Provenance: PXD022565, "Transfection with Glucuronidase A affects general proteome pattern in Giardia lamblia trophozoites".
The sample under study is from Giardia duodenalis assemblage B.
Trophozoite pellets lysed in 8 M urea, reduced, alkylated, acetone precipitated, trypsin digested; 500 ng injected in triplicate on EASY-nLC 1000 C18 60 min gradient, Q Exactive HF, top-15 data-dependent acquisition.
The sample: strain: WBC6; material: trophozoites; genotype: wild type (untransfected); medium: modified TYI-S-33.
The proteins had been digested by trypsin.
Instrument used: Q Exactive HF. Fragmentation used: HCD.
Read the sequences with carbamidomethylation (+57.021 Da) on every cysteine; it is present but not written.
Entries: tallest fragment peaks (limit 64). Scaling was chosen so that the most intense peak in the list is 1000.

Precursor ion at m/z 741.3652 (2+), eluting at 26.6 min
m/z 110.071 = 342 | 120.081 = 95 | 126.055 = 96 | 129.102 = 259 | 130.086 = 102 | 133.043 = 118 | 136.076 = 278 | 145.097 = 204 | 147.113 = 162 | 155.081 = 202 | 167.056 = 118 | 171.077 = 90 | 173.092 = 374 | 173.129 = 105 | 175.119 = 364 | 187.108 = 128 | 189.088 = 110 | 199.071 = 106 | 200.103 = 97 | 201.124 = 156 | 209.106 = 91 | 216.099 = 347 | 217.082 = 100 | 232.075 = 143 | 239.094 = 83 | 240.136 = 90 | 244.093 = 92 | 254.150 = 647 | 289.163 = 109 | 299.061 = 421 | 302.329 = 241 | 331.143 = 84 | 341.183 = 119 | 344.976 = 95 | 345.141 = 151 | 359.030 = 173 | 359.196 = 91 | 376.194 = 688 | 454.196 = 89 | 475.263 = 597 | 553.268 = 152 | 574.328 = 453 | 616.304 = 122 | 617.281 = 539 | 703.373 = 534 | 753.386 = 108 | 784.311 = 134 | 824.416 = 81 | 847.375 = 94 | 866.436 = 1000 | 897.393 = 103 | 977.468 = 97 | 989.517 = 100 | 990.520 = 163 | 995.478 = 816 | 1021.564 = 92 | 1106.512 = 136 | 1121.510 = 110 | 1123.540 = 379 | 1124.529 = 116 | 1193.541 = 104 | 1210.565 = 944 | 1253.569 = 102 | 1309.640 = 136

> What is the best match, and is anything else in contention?
ATVSQEYEVVSNR (prob. 0.99)

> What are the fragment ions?
y1 175.119 | y2 289.163 | y3 376.194 | y4 475.263 | y5 574.328 | y6 703.373 | y7 866.436 | y8 995.478 | y9 1123.540 | y10 1210.565 | y11 1309.640 | b2 173.092 | b4 359.196 | y8-H2O 977.468 | y9-NH3 1106.512 | y9-H2O++ 553.268 | y10-NH3 1193.541 | b2-H2O 155.081 | b3-H2O 254.150 | b4-H2O 341.183 | a2 145.097 | int TV-CO 173.129 | int VS 187.108 | int TV 201.124 | int SQ 216.099 | int SQE 345.141 | imm Y 136.076

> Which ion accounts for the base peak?
m/z 866.436 is assigned as y7, that is, the last 7 residues (YEVVSNR), charge 1+.

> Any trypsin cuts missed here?
None present.

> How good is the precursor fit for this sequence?
We calculate m/z 741.3652, so the error is 0.0 ppm.